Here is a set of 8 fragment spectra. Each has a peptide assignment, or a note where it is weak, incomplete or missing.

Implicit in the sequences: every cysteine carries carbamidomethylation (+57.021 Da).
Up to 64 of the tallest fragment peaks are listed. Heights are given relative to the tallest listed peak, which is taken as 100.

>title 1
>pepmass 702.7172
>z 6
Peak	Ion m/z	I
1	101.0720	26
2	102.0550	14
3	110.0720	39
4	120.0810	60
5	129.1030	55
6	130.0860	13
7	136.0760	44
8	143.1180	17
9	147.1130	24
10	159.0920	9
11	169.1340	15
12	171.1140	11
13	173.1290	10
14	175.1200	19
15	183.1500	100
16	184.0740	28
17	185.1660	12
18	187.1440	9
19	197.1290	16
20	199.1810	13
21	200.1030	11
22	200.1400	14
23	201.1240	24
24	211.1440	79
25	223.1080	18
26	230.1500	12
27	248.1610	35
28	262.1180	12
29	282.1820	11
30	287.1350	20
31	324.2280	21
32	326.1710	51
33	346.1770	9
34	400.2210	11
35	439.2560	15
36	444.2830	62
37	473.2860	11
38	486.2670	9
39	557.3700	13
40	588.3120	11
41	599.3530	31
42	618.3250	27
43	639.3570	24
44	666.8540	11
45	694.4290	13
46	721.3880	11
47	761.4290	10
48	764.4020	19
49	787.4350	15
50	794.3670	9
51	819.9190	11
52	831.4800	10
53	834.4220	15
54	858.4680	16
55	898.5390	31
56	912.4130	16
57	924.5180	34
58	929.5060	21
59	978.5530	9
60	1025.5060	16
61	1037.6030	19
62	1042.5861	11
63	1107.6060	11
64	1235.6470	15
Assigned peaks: 147.1130 [y1 +K] | 248.1610 [y2 +T] | 444.2830 [y4 +PV] | 557.3700 [y5 +L] | 694.4290 [y6 +H] | 831.4800 [y7 +H] | 978.5530 [y8 +F] | 1107.6060 [y9 +E] | 639.3570 [y11²⁺ +GI] | 764.4020 [y13²⁺ +SY] | 200.1400 [b2 +AK] | 486.2670 [b5 +TGQ] | 599.3530 [b6 +L] | 924.5180 [b9 +PID] | 1037.6030 [b10 +I] | 129.1030 [y1-H2O] | 130.0860 [y1-NH3] | 230.1500 [y2-H2O] | 819.9190 [y14-NH3²⁺] | 282.1820 [PLA internal] | 287.1350 [TGQ internal] | 324.2280 [LPI internal] | 326.1710 [PID internal] | 346.1770 [PTF internal] | 400.2210 [TGQL internal] | 439.2560 [LPID internal] | 101.0720 [immonium Q] | 102.0550 [immonium E] | 110.0720 [immonium H] | 120.0810 [immonium F] | 136.0760 [immonium Y]
Suggested sequence: AKTGQLPIDIPLIVSNHPTFEPLAQSYGIEFHHLPVTK via the M+3 peak
Reliability: likely, 75%
Close rivals: AKTGQLPIDIPLIVSN[Deamidated]HPTFEPLAQSYGIEFHHLPVTK via the M+2 peak (unlikely, 10%)
Protein: Formyltetrahydrofolate deformylase (NCU09911, Q7S145)

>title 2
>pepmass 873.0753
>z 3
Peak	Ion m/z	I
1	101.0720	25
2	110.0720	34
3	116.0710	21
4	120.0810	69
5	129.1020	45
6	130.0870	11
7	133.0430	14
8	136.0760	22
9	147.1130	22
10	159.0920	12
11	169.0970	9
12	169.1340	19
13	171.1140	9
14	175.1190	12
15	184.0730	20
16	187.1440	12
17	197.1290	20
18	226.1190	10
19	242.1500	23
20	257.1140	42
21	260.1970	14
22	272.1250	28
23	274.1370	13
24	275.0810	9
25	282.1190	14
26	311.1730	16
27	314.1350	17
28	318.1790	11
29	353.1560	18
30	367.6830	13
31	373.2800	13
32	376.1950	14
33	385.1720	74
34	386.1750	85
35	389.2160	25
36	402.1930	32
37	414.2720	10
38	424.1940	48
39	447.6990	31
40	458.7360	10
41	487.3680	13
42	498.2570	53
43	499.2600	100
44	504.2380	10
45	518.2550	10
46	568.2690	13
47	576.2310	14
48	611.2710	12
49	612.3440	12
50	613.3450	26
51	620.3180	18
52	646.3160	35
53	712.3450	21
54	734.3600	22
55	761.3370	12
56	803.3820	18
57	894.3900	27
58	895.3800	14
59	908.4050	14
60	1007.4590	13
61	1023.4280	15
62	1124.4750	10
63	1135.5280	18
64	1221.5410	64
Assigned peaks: 147.1130 [y1 +K] | 318.1790 [y3 +GN] | 389.2160 [y4 +A] | 518.2550 [y5 +E] | 646.3160 [y7 +GA] | 761.3370 [y8 +D] | 908.4050 [y9 +F] | 1023.4280 [y10 +D] | 1124.4750 [y11 +T] | 1221.5410 [y12 +P] | 611.2710 [y12²⁺] | 282.1190 [b3 +SGH] | 353.1560 [b4 +A] | 424.1940 [b5 +A] | 620.3180 [b7 +PV] | 734.3600 [b8 +N] | 367.6830 [b8²⁺] | 894.3900 [b9 +C] | 447.6990 [b9²⁺] | 1007.4590 [b10 +L] | 504.2380 [b10²⁺] | 1135.5280 [b11 +Q] | 568.2690 [b11²⁺] | 129.1020 [y1-H2O] | 130.0870 [y1-NH3] | 272.1250 [AEA internal] | 311.1730 [PVN internal] | 314.1350 [PTD internal] | 576.2310 [PTDFD internal] | 712.3450 [PVNCLQ internal] | 101.0720 [immonium Q] | 110.0720 [immonium H] | 120.0810 [immonium F] | 133.0430 [immonium C(cam)]
Suggested sequence: SGHAAPVNCLQFLPTDFDGAEAGNK via the M+1 peak
Reliability: confident, 99%
Calculated mass: 2615.2075 Da
Matched intensity: 51%
Protein: WD repeat containing protein 36 (NCU07011, Q7S8D5)

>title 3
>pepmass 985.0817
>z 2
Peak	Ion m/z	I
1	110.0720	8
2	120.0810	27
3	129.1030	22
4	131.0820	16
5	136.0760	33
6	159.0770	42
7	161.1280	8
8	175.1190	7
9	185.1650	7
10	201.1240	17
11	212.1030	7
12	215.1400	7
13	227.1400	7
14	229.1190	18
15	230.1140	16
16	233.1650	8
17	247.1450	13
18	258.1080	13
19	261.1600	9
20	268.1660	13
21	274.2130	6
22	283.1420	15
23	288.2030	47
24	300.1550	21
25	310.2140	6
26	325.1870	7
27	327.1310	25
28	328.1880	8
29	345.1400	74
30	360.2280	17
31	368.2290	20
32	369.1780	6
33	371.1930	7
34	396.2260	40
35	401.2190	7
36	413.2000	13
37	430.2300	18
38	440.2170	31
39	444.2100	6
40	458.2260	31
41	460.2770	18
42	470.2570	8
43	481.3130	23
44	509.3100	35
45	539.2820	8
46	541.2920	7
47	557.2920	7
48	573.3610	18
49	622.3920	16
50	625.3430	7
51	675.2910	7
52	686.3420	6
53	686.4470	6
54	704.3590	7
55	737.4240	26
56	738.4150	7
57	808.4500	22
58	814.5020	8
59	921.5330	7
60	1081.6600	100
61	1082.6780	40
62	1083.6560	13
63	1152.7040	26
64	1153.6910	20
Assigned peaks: nothing assigned
Suggested sequence: unassigned

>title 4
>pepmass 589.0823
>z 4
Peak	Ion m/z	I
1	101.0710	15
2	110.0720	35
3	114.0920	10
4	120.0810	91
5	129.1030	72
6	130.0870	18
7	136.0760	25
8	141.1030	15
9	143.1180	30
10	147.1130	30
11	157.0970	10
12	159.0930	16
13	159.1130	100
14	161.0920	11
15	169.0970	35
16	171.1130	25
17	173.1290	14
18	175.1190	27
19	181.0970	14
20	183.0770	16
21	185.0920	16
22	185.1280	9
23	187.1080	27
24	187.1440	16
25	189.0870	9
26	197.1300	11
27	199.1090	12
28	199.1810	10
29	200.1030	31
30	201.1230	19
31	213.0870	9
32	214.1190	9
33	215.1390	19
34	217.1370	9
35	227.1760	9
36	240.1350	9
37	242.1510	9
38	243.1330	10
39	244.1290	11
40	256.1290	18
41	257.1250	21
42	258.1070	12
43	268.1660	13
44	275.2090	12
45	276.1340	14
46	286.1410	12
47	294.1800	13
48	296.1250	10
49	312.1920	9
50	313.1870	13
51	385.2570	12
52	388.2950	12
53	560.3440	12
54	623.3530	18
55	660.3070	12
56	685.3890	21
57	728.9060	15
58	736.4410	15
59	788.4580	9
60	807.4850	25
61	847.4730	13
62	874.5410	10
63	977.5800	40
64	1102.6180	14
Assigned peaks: 147.1130 [y1 +K] | 275.2090 [y2 +K] | 388.2950 [y3 +I] | 560.3440 [y5 +GD] | 788.4580 [y7 +LD] | 1102.6180 [y10 +ADK] | 685.3890 [y13²⁺ +PAV] | 728.9060 [y14²⁺ +S] | 187.1080 [b2 +SV] | 244.1290 [b3 +G] | 129.1030 [y1-H2O] | 130.0870 [y1-NH3] | 169.0970 [b2-H2O] | 159.1130 [a2] | 242.1510 [AVA internal] | 256.1290 [SPA internal] | 268.1660 [PAV internal] | 286.1410 [GID internal] | 294.1800 [PTL-H2O internal] | 312.1920 [PTL internal]
Suggested sequence: SVGIDPTLISPAVADKLDGDIKK via the M+1 peak
Reliability: probable, 90%
Calculated mass: 2351.2948 Da
Matched intensity: 37%
Protein: Probable Xaa-Pro aminopeptidase P (ampp, Q7RYL6)

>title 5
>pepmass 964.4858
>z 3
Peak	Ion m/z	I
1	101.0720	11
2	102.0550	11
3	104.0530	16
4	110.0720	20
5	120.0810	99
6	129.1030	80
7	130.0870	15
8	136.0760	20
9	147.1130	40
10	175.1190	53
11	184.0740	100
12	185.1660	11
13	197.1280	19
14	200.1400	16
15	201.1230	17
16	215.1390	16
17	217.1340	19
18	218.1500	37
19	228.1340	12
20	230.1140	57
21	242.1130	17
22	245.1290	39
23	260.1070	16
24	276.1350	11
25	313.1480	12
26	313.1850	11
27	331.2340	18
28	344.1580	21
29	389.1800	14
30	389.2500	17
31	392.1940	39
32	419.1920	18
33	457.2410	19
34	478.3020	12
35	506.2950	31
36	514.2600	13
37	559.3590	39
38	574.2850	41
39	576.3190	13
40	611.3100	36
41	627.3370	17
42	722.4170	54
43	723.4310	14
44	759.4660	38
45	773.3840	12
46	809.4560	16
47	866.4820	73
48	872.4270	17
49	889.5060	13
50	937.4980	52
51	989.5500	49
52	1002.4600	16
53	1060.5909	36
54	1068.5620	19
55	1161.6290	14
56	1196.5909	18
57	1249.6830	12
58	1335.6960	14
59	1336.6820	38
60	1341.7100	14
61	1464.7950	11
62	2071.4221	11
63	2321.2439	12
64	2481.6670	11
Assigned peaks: 147.1130 [y1 +K] | 218.1500 [y2 +A] | 331.2340 [y3 +L] | 478.3020 [y4 +F] | 313.1850 [y5²⁺ +F] | 722.4170 [y6 +P] | 809.4560 [y7 +S] | 866.4820 [y8 +G] | 937.4980 [y9 +A] | 1068.5620 [y10 +M] | 1196.5909 [y12 +GA] | 230.1140 [b2 +TQ] | 344.1580 [b3 +N] | 457.2410 [b4 +L] | 514.2600 [b5 +G] | 627.3370 [b6 +I] | 872.4270 [b8 +NM] | 129.1030 [y1-H2O] | 130.0870 [y1-NH3] | 200.1400 [y2-H2O] | 201.1230 [y2-NH3] | 1002.4600 [b9-NH3] | 242.1130 [GSP internal] | 260.1070 [GAM internal] | 276.1350 [FAG internal] | 313.1480 [AGSP internal] | 389.1800 [GSPF internal] | 392.1940 [PFF internal] | 576.3190 [PFFLA internal] | 101.0720 [immonium Q] | 104.0530 [immonium M] | 120.0810 [immonium F]
Suggested sequence: TQNLGINMFAGAASGIM[Oxidation]GAMAGSPFFLAK via the M+2 peak
Reliability: probable, 95%
Calculated mass: 2888.4023 Da
Matched intensity: 53%
Protein: Mitochondrial oxaloacetate transporter (NCU07884, Q7SB09)

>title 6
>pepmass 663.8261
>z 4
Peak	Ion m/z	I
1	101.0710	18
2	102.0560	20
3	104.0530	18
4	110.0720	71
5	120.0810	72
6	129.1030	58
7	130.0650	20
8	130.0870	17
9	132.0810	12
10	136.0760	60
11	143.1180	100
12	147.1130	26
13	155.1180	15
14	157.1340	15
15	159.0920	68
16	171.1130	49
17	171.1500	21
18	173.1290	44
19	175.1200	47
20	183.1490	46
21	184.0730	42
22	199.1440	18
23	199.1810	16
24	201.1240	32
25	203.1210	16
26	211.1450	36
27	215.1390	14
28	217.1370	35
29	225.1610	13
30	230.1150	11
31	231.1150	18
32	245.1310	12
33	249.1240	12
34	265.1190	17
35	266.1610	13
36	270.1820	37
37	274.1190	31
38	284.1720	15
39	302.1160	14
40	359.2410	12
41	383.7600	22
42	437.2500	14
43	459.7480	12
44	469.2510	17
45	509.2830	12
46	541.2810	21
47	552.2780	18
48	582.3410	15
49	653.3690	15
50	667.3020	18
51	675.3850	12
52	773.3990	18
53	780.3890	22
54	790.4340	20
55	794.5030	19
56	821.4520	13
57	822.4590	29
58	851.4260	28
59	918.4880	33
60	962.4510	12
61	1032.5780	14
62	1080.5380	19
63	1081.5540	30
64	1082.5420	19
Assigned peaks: 147.1130 [y1 +K] | 284.1720 [y2 +H] | 469.2510 [y4 +GQ] | 582.3410 [y5 +L] | 653.3690 [y6 +A] | 790.4340 [y7 +H] | 918.4880 [y9 +GA] | 459.7480 [y9²⁺] | 1081.5540 [y10 +Y] | 541.2810 [y10²⁺] | 171.1130 [b2 +GI] | 270.1820 [b3 +V] | 129.1030 [y1-H2O] | 130.0870 [y1-NH3] | 266.1610 [y2-H2O] | 773.3990 [y7-NH3] | 143.1180 [a2] | 101.0710 [immonium Q] | 102.0560 [immonium E] | 104.0530 [immonium M] | 110.0720 [immonium H] | 136.0760 [immonium Y] | 159.0920 [immonium W]
Suggested sequence: GIVVMLNN[Deamidated]GEEDWLYGAHALGQHK
Reliability: likely, 70%
Close rivals: GIVVMLN[Deamidated]NGEEDWLYGAHALGQHK (unlikely, 15%)
Protein: Vacuolar membrane protease (9G6.250, Q1K7M0)

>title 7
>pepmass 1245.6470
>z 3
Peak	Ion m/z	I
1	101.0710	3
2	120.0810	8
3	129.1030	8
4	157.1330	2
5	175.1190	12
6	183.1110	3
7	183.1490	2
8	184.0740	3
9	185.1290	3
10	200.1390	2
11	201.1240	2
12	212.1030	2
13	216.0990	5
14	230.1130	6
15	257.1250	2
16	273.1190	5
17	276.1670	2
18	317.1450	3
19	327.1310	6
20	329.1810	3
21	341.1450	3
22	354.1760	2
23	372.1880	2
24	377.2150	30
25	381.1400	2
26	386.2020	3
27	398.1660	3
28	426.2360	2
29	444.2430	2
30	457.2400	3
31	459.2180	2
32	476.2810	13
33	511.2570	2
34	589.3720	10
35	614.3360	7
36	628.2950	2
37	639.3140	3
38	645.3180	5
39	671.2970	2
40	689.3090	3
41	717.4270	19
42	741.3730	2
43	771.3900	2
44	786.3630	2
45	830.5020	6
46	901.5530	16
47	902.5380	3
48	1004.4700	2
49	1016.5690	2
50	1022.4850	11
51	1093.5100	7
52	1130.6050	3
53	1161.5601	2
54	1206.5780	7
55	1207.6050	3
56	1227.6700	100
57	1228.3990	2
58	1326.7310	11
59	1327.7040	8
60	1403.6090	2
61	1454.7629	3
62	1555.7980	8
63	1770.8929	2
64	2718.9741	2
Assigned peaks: 175.1190 [y1 +R] | 276.1670 [y2 +T] | 377.2150 [y3 +T] | 476.2810 [y4 +V] | 589.3720 [y5 +L] | 717.4270 [y6 +Q] | 830.5020 [y7 +I] | 901.5530 [y8 +A] | 1016.5690 [y9 +D] | 1130.6050 [y10 +N] | 1227.6700 [y11 +P] | 614.3360 [y11²⁺] | 1326.7310 [y12 +V] | 372.1880 [b4] | 459.2180 [b5 +S] | 230.1130 [b5²⁺] | 689.3090 [b7 +TE] | 1022.4850 [b10 +SFV] | 1093.5100 [b11 +A] | 1206.5780 [b12 +I] | 354.1760 [b4-H2O] | 671.2970 [b7-H2O] | 1004.4700 [b10-H2O] | 157.1330 [AI-CO internal] | 183.1110 [IS-H2O internal] | 185.1290 [AI internal] | 201.1240 [IS internal] | 212.1030 [PN internal] | 216.0990 [SQ internal] | 273.1190 [SNA internal] | 317.1450 [SQT internal] | 327.1310 [PND internal] | 329.1810 [LSQ internal] | 386.2020 [AISN internal] | 398.1660 [PNDA internal] | 426.2360 [TQVP internal] | 457.2400 [QTQV internal] | 101.0710 [immonium Q] | 120.0810 [immonium F]
Suggested sequence: GGKESTESFVAISTAISNALSQTQVPNDAIQLVTTR via the M+1 peak
Reliability: probable, 85%
Close rivals: GGKESTESFVAISTAISN[Deamidated]ALSQTQVPNDAIQLVTTR (unlikely, 10%)
Calculated mass: 3732.9170 Da
Matched intensity: 81%
Protein: glutamate-5-semialdehyde dehydrogenase (pro-3, Q1K6U2)

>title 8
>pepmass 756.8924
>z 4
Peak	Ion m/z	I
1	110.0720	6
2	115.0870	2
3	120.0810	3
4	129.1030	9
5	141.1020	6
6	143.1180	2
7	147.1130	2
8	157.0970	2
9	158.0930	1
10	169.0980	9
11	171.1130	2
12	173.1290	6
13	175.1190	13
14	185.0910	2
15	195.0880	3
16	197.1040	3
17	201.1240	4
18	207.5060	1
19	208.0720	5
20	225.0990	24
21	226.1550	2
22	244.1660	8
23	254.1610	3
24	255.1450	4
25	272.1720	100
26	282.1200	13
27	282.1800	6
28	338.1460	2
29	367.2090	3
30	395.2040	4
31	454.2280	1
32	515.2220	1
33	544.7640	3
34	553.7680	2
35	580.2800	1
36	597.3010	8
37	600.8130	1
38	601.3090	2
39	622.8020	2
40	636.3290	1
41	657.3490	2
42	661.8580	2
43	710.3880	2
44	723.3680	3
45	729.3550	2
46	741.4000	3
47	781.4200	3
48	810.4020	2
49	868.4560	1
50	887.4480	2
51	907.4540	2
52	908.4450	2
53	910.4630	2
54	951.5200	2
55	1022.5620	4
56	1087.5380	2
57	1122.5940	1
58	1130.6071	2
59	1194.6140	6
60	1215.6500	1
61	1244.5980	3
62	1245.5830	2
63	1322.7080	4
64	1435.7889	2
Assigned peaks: 175.1190 [y1 +R] | 272.1720 [y2 +P] | 868.4560 [y7] | 225.0990 [b2 +SH] | 282.1200 [b3 +G] | 395.2040 [b4 +I] | 597.3010 [b6 +TT] | 158.0930 [y1-NH3] | 254.1610 [y2-H2O] | 255.1450 [y2-NH3] | 1215.6500 [y24-H3PO4²⁺] | 553.7680 [b12-H3PO4²⁺] | 197.1040 [a2] | 367.2090 [a4] | 143.1180 [GI-CO internal] | 171.1130 [GI internal] | 195.0880 [HG internal] | 282.1800 [AIP internal] | 110.0720 [immonium H]
Suggested sequence: SHGITTGNAS[Phospho]PTLIKGDAGIAIPLDRDPR via the M+1 peak
Reliability: likely, 80%
Close rivals: SHGITTGNASPT[Phospho]LIKGDAGIAIPLDRDPR via the M+1 peak (unlikely, 5%)
Protein: White collar 2 protein (wc-2, P78714)

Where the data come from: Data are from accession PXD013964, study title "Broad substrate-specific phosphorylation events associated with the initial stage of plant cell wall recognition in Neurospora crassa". Sample: Neurospora crassa. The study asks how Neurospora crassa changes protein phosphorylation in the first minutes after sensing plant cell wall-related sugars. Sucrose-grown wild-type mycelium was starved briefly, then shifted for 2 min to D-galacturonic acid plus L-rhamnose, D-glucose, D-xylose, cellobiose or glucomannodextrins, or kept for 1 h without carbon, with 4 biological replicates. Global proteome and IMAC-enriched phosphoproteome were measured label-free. Enzyme: trypsin. MS/MS acquired on Q Exactive.